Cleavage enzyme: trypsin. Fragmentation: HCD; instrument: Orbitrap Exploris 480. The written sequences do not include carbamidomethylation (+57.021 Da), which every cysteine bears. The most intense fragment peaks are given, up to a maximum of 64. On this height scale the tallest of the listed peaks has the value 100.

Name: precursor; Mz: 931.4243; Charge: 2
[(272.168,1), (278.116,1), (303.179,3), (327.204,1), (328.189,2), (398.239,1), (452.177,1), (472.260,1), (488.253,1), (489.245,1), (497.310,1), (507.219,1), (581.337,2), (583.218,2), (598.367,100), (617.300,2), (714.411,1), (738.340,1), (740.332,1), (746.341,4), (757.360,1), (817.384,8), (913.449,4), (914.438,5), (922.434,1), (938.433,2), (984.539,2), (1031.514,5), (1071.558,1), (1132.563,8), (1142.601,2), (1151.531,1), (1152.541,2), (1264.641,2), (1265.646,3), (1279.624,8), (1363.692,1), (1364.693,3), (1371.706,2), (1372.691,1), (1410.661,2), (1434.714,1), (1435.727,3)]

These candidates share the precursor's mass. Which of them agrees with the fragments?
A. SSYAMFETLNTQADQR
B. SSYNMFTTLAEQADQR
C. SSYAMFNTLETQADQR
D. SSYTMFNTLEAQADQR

Selected: B, SSYNMFTTLAEQADQR.

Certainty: 99%
Fragment assignments: y2+ at 303.18; b4+ at 452.18; y4+ at 489.25; b5+ at 583.22; y5+ at 617.30; y6+ at 746.34; y7+ at 817.38; y8-NH3+ at 913.45; p-H2O++ at 922.43; y9+ at 1031.51; y10+ at 1132.56; y11+ at 1279.62; y12+ at 1410.66